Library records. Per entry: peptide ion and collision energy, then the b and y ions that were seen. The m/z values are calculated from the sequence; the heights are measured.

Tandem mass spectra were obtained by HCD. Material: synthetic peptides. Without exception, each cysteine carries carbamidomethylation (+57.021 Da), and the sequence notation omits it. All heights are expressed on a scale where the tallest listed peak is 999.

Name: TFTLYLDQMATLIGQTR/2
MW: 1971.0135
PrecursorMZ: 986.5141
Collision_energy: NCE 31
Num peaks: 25
175.119 80 y1
249.123 290 b2
276.167 120 y2
350.171 380 b3
404.225 80 y3
461.247 999 y4
463.255 150 b4
574.331 430 y5
626.318 140 b5
687.415 280 y6
739.403 50 b6
755.390 30 y13²⁺
788.462 450 y7
854.429 40 b7
859.500 669 y8
982.488 60 b8
990.540 460 y9
1113.529 40 b9
1118.599 390 y10
1184.566 20 b10
1233.626 839 y11
1346.710 649 y12
1509.773 350 y13
1622.857 40 y14
1723.905 20 y15

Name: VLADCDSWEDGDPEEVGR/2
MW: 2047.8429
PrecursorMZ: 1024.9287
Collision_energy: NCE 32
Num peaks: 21
175.119 70 y1
213.160 190 b2
232.140 170 y2
284.197 40 b3
331.209 110 y3
399.224 40 b4
460.251 90 y4
589.294 20 y5
674.281 10 b6
686.347 999 y6
761.313 10 b7
801.374 30 y7
858.395 190 y8
973.422 160 y9
1102.465 200 y10
1288.544 110 y11
1375.576 100 y12
1490.603 60 y13
1650.634 30 y14
1765.661 20 y15
1836.698 30 y16

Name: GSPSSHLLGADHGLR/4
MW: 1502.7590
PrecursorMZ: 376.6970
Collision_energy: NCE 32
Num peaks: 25
145.061 383 b2
175.119 314 y1
241.645 523 y4²⁺
288.203 70 y2
299.159 186 y5²⁺
334.677 139 y6²⁺
345.224 953 y3
363.188 813 y7²⁺
363.537 349 y10³⁺
392.548 116 y11³⁺
419.730 546 y8²⁺
421.558 221 y12³⁺
453.909 58 y13³⁺
454.235 23 b10²⁺
476.272 139 y9²⁺
482.283 999 y4
544.802 81 y10²⁺
588.318 23 y11²⁺
597.310 232 y5
631.834 70 y12²⁺
665.331 23 b14²⁺
668.347 116 y6
725.369 801 y7
838.453 500 y8
951.537 197 y9

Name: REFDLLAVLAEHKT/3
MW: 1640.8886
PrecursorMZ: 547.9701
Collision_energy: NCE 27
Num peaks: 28
120.066 40 y1
248.160 120 y2
293.153 60 y5²⁺
331.169 50 b5²⁺
349.695 330 y6²⁺
385.219 200 y3
387.711 280 b6²⁺
399.229 260 y7²⁺
423.229 509 b7²⁺
434.748 230 y8²⁺
472.764 230 b8²⁺
491.290 60 y9²⁺
514.262 220 y4
529.306 100 b9²⁺
564.824 30 b10²⁺
585.299 729 y5
661.330 999 b5
697.875 50 b12²⁺
698.383 819 y6
761.922 90 b13²⁺
774.414 569 b6
797.452 350 y7
845.452 909 b7
868.489 330 y8
944.520 370 b8
981.573 20 y9
1057.604 20 b9
1257.684 20 b11

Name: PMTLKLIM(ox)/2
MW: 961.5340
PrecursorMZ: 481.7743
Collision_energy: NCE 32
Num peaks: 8
166.053 999 y1
229.101 40 b2
279.137 250 y2
330.148 80 b3
443.232 120 b4
571.327 150 b5
684.411 410 b6
797.495 220 b7

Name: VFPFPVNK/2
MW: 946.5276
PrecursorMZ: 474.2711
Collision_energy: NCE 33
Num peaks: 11
147.113 90 y1
229.142 10 y4²⁺
247.144 90 b2
261.156 240 y2
351.203 240 y6²⁺
360.224 40 y3
424.737 20 y7²⁺
457.277 999 y4
604.345 200 y5
701.398 400 y6
848.466 10 y7

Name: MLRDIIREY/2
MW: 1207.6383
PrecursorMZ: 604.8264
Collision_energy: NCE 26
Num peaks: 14
182.081 340 y1
245.132 150 b2
311.124 90 y2
401.233 230 b3
449.768 889 b7²⁺
467.225 150 y3
482.764 150 y7²⁺
514.289 949 b8²⁺
516.260 779 b4
580.309 230 y4
629.344 220 b5
693.393 999 y5
742.428 440 b6
808.420 450 y6

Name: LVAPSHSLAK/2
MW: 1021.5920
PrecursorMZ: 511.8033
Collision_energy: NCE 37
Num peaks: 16
147.113 130 y1
213.160 999 b2
218.150 70 y2
278.166 40 y5²⁺
284.197 80 b3
321.682 50 y6²⁺
331.234 40 y3
370.208 739 y7²⁺
405.727 280 y8²⁺
418.266 180 y4
555.325 220 y5
642.357 320 y6
692.373 20 b7
739.410 699 y7
810.447 649 y8
909.515 90 y9